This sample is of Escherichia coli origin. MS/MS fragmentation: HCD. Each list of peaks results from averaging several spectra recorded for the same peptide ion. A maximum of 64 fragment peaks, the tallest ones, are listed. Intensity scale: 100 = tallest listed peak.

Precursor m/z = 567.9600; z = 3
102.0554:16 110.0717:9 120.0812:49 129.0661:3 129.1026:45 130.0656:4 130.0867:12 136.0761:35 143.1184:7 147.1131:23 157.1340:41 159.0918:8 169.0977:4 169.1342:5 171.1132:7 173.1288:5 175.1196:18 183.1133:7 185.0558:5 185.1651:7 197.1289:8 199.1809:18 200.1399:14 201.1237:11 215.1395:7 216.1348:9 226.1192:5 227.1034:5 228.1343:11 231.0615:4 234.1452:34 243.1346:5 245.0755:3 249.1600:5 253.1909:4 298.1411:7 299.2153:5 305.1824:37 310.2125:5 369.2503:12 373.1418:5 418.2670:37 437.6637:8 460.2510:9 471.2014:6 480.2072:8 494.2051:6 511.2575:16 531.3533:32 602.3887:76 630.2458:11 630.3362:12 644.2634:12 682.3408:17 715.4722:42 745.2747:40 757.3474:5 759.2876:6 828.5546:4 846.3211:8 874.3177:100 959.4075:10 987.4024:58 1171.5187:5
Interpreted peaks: 147.11: y1 | 234.15: y2 | 305.18: y3 | 418.27: y4 | 531.35: y5 | 602.39: y6 | 715.47: y7 | 828.55: y8 | 231.06: b2 | 630.25: b6 | 745.27: b7 | 373.14: b7++ | 874.32: b8 | 437.66: b8++ | 987.40: b9 | 494.21: b9++ | 1171.52: b11 | 129.10: y1-H2O | 130.09: y1-NH3 | 216.13: y2-H2O | 201.12: y4-NH3++ | 846.32: a8 | 959.41: a9 | 215.14: internal EL-CO | 243.13: internal EL | 245.08: internal DE | 369.25: internal AILA | 102.06: imm. E
Sequence: N[+0.9840]DGRDADELLAILASK [99%]
Matched intensity: 63% | Source protein: Trehalose-6-phosphate hydrolase (treC, P28904)